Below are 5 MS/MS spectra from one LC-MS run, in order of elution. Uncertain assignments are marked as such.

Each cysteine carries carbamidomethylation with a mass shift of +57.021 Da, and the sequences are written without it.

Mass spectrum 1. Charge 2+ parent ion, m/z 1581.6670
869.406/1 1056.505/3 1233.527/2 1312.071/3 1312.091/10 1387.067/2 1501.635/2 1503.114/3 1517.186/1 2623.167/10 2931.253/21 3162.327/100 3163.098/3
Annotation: no assignments
Interpretation: unidentified
Precursor neutral mass: 3161.319 Da

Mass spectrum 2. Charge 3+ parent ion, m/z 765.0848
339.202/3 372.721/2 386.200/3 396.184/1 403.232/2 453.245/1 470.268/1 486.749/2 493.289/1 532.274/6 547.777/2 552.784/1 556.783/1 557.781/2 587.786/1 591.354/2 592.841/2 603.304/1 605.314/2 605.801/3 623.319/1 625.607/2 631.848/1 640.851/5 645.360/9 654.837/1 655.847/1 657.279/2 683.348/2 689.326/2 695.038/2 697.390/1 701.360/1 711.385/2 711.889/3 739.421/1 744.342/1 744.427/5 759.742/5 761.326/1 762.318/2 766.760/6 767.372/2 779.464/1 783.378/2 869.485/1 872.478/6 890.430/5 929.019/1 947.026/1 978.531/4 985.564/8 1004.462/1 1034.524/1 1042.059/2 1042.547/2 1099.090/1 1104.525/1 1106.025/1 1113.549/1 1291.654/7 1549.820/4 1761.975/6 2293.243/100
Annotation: no assignments
Interpretation: no peptide assigned
Precursor neutral mass: 2292.233 Da

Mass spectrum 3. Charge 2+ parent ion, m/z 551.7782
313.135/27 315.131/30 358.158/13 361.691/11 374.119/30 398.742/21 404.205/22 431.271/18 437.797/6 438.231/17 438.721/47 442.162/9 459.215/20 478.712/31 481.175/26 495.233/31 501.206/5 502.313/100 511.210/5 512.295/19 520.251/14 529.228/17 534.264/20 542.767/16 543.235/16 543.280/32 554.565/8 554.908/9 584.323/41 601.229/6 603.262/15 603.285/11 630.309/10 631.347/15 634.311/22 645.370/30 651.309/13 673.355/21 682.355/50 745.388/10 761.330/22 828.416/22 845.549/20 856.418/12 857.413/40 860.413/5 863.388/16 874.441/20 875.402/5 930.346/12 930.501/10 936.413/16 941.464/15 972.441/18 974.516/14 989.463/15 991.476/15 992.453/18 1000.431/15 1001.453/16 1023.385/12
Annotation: no assignments
Interpretation: unidentified
Precursor neutral mass: 1101.542 Da

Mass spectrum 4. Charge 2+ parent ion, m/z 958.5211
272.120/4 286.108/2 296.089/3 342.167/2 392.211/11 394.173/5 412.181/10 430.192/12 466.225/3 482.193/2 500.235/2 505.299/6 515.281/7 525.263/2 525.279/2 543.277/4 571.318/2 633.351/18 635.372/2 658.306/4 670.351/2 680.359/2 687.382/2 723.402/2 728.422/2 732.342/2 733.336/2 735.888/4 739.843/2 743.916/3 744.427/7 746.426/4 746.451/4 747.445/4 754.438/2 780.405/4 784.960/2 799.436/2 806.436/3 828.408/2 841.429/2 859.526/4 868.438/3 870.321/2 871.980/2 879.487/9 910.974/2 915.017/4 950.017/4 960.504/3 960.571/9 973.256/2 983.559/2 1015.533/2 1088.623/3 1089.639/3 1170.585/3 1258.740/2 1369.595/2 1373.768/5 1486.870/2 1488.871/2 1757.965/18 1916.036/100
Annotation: no assignments
Interpretation: not identified
Precursor neutral mass: 1915.028 Da

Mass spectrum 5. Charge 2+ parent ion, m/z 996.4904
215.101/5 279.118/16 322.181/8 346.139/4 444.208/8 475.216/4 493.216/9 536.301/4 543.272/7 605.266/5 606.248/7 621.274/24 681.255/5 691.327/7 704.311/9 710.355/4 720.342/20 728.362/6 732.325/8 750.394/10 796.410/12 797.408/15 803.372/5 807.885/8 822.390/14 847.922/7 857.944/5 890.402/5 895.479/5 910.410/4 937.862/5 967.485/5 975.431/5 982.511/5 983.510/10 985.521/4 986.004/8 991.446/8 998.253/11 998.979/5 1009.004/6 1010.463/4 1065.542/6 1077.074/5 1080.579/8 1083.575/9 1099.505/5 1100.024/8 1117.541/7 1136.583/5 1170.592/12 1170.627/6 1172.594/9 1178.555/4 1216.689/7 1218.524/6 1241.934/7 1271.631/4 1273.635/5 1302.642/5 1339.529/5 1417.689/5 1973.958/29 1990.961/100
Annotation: no assignments
Interpretation: not identified
Precursor neutral mass: 1990.966 Da
Seems to contain ions of: FMVDQVTSTSVNFNVFR, charge 2, m/z 995.99; its peaks: b2 (279.12), b5 (621.27), b6 (720.34), y6 (796.41), y7 (895.48), y8 (982.51), y10 (1170.59), y11 (1271.63)

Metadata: The sample was prepared from Flavobacterium johnsoniae. Recorded for this sample: medium: CYE medium. enzyme=trypsin. The experiment used timsTOF Pro as its mass spectrometer.